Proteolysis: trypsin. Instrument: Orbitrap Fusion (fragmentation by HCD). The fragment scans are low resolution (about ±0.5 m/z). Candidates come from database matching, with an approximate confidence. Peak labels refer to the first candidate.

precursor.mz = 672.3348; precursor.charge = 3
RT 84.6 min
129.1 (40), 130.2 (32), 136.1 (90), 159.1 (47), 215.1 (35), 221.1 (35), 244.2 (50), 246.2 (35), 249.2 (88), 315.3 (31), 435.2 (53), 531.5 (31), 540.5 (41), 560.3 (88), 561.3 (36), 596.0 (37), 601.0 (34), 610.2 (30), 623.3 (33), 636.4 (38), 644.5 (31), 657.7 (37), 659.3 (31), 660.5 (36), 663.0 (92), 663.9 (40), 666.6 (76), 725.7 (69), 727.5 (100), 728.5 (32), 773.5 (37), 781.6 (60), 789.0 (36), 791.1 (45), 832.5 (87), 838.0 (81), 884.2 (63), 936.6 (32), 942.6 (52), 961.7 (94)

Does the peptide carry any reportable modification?
Yes: cyclisation to pyroglutamate on the N-terminus.

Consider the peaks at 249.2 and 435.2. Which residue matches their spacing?
The gap amounts to 186.0; the matching residue is tryptophan (W) at residue mass 186.1.

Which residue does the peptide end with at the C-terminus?
R = arginine.

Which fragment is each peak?
y2 +AR = 246.2 | y7 = 727.5 | y9 +SQ = 942.6 | y10^2+ +H = 540.5 | y14^2+ = 725.7 | y15^2+ +M = 791.1 | y16^2+ +W = 884.2 | b2 +(-17.03)-QH = 249.2 | b3 +W = 435.2 | b8 = 936.6 | a2 = 221.1 | precursor-18^3+ = 666.6 | immonium W = 159.1 | y7 13C = 728.5

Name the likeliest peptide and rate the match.
1. (-17.03)-QHWMSVLAHSQPAELAAR [99%]

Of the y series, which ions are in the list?
y2, y7, y9, y10, y14, y15 and y16.